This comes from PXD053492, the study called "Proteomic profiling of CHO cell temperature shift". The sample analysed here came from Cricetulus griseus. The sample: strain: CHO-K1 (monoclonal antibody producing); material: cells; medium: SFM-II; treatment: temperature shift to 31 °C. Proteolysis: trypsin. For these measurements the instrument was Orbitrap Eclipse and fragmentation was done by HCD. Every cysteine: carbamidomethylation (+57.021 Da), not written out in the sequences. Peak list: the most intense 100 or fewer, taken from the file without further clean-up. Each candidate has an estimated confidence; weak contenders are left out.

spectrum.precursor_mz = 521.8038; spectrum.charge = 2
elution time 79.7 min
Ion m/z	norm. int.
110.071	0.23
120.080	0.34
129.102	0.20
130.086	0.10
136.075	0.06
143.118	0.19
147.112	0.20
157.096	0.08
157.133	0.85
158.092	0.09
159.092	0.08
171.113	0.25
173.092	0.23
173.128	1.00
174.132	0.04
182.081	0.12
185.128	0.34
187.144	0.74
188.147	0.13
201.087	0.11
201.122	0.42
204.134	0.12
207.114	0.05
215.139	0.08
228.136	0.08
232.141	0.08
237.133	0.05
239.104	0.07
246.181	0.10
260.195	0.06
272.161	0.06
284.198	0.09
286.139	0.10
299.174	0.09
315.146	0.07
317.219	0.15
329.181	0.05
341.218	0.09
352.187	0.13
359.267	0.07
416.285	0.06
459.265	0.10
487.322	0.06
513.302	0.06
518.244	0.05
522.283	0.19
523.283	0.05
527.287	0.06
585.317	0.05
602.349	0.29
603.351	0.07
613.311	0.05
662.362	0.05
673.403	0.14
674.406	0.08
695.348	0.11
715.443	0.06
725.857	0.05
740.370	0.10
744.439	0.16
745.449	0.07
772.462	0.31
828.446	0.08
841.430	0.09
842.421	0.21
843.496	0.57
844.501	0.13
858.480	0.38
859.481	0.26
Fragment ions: 147.112 y1, 246.181 y2, 359.267 y3, 487.322 y4, 673.403 y5, 744.439 y6, 858.480 y7, 185.128 b2, 299.174 b3, 129.102 y1-18, 130.086 y1-17, 157.133 a2, 341.218 QLV internal, 159.092 imm W, 674.406 y5+i, 745.449 y6+i, 859.481 y7+i
Interpretation: ALNAWQLVK (99%)
Modified residues: none; Monoisotopic mass: 1041.5971 Da; Share of listed intensity explained: 29%; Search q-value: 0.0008